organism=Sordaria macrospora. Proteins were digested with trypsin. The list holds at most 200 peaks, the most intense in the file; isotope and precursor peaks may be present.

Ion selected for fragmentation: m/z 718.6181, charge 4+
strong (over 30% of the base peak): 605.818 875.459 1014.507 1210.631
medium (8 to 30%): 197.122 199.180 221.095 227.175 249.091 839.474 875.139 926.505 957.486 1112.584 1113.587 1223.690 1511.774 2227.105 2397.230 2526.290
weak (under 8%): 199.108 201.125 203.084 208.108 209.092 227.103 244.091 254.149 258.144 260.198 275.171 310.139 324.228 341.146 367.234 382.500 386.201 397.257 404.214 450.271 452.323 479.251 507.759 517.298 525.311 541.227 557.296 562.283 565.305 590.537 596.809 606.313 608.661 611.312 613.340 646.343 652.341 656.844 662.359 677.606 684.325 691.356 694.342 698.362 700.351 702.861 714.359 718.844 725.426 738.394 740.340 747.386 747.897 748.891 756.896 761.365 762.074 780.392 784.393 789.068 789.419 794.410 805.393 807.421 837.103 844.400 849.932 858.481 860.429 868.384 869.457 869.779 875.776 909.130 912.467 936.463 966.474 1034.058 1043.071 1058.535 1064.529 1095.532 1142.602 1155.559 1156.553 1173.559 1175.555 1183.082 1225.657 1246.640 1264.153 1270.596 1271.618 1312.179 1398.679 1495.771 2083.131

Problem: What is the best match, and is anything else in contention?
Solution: M(ox)TPENAEFRPTLDKLWSNLSQHIK, firm

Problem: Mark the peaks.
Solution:
221.095	a2
249.091	b2
260.198	y2
341.146	PEN internal
397.257	y3
525.311	y4
541.227	PENAE internal
613.340	y10²⁺
714.359	p-NH3⁴⁺
725.426	y6
839.474	y7
875.139	y22³⁺
909.130	b23³⁺
926.505	y8
1112.584	y9
1113.587	y9 13C
1225.657	y10
1312.179	y22²⁺
2083.131	y17
2397.230	y20
2526.290	y21

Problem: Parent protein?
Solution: Hemerythrin-like domain-containing protein (SMACR_07679, A0A8S8ZVJ3), residues 133 to 156.